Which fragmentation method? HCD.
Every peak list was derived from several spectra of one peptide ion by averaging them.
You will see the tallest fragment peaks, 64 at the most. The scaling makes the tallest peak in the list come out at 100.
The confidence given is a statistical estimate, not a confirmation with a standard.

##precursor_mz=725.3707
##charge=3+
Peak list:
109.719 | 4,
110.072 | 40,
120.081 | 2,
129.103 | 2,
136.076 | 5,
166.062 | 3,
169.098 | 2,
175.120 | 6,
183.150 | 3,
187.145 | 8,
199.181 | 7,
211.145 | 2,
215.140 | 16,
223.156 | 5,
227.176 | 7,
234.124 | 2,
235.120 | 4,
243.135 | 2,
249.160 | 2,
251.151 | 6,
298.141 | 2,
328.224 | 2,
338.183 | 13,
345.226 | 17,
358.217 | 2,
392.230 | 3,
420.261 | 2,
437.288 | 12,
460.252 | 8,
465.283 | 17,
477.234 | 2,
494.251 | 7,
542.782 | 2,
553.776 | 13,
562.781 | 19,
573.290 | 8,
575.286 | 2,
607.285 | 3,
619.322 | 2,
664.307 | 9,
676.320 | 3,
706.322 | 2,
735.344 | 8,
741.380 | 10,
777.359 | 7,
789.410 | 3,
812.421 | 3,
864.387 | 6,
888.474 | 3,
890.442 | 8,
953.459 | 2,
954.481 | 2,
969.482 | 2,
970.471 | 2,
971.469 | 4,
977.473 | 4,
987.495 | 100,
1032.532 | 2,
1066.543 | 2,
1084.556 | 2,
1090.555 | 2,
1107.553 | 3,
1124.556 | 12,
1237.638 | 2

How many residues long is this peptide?
It contains 20 residues.

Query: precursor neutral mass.
(m/z − 1.00728) × 3 = 2173.090 Da.

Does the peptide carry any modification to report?
No modification to report.

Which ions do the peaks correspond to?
{"215.140": "b2", "338.183": "y2", "664.307": "y6", "187.145": "a2", "735.344": "y7", "175.120": "y1", "864.387": "y8", "136.076": "immonium Y", "971.469": "b9", "977.473": "y9", "607.285": "y5", "1084.556": "b10", "953.459": "b9-H2O", "1066.543": "b10-H2O", "1090.555": "y10"}

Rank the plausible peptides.
LTEDPNTTVLLLEAGGPDYR
Confidence: 0.99
Close rivals: none

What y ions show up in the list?
y1, y2, y5, y6, y7, y8, y9 and y10.